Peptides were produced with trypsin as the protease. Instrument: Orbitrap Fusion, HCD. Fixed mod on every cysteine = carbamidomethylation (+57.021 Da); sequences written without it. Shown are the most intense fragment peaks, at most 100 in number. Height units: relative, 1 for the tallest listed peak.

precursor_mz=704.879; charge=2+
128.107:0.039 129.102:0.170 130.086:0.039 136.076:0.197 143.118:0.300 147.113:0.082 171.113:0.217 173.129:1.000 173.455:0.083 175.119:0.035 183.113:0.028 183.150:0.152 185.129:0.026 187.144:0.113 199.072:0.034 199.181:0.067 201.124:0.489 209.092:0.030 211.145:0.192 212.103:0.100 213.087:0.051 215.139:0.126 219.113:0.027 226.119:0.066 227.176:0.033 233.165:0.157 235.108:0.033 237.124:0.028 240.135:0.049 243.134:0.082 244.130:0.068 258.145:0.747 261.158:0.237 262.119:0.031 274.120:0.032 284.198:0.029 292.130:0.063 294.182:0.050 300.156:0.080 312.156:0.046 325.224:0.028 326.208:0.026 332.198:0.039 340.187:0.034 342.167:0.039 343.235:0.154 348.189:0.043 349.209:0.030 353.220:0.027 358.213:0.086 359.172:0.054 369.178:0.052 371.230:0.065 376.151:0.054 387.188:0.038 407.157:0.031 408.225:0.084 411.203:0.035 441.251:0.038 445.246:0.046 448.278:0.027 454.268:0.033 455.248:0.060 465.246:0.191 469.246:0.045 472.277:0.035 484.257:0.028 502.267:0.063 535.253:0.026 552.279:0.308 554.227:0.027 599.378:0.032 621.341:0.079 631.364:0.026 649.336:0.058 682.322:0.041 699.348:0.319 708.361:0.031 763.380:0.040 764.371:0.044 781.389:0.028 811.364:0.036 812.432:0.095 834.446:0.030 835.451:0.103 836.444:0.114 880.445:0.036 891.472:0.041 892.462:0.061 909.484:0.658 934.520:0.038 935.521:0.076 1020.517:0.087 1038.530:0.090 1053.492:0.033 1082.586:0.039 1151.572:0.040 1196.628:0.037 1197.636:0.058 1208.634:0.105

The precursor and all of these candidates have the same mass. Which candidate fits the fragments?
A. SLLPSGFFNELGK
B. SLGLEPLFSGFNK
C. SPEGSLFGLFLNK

The answer is B, SLGLEPLFSGFNK. The counts of b and y ions that match are 3 for A, 14 for B and 2 for C.

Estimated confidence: 99%
Fragment assignments: {"y1-H2O+": 129.102, "y1-NH3+": 130.086, "internal-LG-CO": 143.118, "y1+": 147.113, "internal-LG": 171.113, "a2+": 173.129, "b2-H2O+": 183.113, "internal-PL-CO": 183.150, "b2+": 201.124, "internal-PL": 211.145, "internal-LE-CO": 215.139, "internal-FS": 235.108, "b3-H2O+": 240.135, "internal-LE": 243.134, "y2-NH3+": 244.130, "b3+": 258.145, "y2+": 261.158, "internal-FN": 262.119, "internal-FSG-H2O": 274.120, "internal-LGL": 284.198, "internal-FSG": 292.130, "internal-GLE": 300.156, "internal-LEP": 340.187, "a4+": 343.235, "b4-H2O+": 353.220, "internal-PLF": 358.213, "b4+": 371.230, "y3+": 408.225, "internal-PLFS": 445.246, "y8++": 455.248, "y4+": 465.246, "internal-PLFSG": 502.267, "y5-NH3+": 535.253, "y5+": 552.279, "internal-PLFSGF": 649.336, "y6-NH3+": 682.322, "y6+": 699.348, "y7+": 812.432, "y8-H2O+": 891.472, "y8-NH3+": 892.462, "y8+": 909.484, "y9-H2O+": 1020.517, "y9+": 1038.530, "y11+": 1208.634}